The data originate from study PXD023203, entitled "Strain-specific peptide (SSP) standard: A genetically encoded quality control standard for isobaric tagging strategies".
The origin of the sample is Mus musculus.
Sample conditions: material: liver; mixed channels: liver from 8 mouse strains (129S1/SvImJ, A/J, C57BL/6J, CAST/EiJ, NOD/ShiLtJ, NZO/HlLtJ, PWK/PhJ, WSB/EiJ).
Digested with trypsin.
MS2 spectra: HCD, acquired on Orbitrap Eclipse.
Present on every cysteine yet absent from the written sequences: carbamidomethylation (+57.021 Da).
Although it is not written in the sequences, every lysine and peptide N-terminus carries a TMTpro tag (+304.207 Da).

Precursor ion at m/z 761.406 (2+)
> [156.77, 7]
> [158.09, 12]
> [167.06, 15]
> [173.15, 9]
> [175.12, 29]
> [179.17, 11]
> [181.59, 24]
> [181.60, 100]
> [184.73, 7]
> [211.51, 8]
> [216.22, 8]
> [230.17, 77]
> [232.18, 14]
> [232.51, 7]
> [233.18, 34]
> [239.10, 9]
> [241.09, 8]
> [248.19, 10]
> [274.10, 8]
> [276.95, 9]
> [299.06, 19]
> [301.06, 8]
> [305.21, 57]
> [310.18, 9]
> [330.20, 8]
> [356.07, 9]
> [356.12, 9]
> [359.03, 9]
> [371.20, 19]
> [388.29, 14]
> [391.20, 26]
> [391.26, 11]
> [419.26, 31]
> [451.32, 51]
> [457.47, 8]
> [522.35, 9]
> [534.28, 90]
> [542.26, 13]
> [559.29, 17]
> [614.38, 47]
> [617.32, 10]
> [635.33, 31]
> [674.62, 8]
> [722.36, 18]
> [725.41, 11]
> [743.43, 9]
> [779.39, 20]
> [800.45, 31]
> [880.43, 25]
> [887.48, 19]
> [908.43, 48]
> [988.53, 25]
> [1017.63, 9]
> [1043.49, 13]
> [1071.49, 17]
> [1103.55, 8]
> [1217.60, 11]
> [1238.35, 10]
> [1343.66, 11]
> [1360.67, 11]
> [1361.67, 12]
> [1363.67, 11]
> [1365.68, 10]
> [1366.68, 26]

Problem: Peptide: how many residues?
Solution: Peptide length = 8 residues.

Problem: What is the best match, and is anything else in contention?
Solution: {"NDTSGEYK": "99%"}

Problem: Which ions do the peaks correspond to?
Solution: 451.32 [y1] | 614.38 [y2] | 743.43 [y3] | 800.45 [y4] | 887.48 [y5] | 988.53 [y6] | 1103.55 [y7] | 419.26 [b1] | 534.28 [b2] | 635.33 [b3] | 722.36 [b4] | 779.39 [b5] | 908.43 [b6] | 1071.49 [b7] | 725.41 [y3-H2O] | 617.32 [b3-H2O] | 391.26 [a1] | 880.43 [a6] | 1043.49 [a7] | 274.10 [int SGE] | 305.21 [cleaved tag]

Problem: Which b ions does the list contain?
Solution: b1, b2, b3, b4, b5, b6 and b7.

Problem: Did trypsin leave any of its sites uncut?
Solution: No, none.